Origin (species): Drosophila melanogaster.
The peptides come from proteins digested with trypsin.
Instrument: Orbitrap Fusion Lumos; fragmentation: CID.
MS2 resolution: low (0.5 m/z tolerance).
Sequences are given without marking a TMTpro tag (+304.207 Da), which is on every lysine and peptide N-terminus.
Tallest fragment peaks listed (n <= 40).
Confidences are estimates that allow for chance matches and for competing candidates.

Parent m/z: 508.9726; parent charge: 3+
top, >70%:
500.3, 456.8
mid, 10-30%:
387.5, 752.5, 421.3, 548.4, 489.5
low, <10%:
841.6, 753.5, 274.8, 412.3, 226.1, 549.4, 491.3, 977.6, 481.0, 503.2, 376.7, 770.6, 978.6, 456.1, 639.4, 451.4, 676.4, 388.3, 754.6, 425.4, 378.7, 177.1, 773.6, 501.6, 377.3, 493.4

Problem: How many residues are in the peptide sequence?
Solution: A total of 8 residues.

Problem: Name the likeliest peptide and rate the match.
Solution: GYNLPQPK
Estimated confidence: secure

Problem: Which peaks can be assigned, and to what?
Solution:
  226.1 y1++
  548.4 y2
  274.8 y2++
  773.6 y4
  387.5 y4++
  500.3 y6++
  639.4 b3
  752.5 b4
  977.6 b6
  489.5 b6++
  549.4 y2 M+1
  753.5 b4 M+1
  978.6 b6 M+1